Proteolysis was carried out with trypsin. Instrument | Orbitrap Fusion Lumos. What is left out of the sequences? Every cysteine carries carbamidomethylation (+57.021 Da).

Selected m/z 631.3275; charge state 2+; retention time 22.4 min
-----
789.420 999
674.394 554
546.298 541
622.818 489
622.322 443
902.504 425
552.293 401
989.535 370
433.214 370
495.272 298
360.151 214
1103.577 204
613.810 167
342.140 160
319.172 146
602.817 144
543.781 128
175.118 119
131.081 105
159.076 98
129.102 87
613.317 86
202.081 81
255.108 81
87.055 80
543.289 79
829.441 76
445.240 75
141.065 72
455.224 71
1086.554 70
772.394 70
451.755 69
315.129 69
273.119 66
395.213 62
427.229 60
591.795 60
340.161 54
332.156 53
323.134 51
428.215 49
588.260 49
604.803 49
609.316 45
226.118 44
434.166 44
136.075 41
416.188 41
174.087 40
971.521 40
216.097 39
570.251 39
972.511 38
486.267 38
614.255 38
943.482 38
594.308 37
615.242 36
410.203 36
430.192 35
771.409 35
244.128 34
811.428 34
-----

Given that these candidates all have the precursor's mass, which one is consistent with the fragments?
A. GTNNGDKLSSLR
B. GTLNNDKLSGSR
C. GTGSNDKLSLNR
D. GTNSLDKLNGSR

Answer: D (GTNSLDKLNGSR).

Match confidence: almost certain
Fragment matches: immonium N = 87.055 | a(2) = 131.081 | b(2)-H2O = 141.065 | b(2) = 159.076 | internal-NS-CO = 174.087 | y(1) = 175.118 | internal-NS = 202.081 | internal-TN = 216.097 | internal-DK = 244.128 | b(3)-H2O = 255.108 | b(3) = 273.119 | y(3) = 319.172 | a(4) = 332.156 | b(4)-H2O = 342.140 | b(4) = 360.151 | y(7)^2+ = 395.213 | y(4)-NH3 = 416.188 | internal-NSLD = 430.192 | y(4) = 433.214 | y(8)^2+ = 451.755 | b(5)-H2O = 455.224 | y(9)-H2O^2+ = 486.267 | y(9)^2+ = 495.272 | y(10)-H2O^2+ = 543.289 | y(10)-NH3^2+ = 543.781 | y(5) = 546.298 | y(10)^2+ = 552.293 | b(6)-H2O = 570.251 | b(6) = 588.260 | y(11)-NH3^2+ = 594.308 | y(11)^2+ = 602.817 | parent-H2O^2+ = 622.322 | parent-NH3^2+ = 622.818 | y(6) = 674.394 | y(7)-H2O = 771.409 | y(7)-NH3 = 772.394 | y(7) = 789.420 | b(8)-H2O = 811.428 | b(8) = 829.441 | y(8) = 902.504 | b(9) = 943.482 | y(9)-H2O = 971.521 | y(9)-NH3 = 972.511 | y(9) = 989.535 | y(10)-NH3 = 1086.554 | y(10) = 1103.577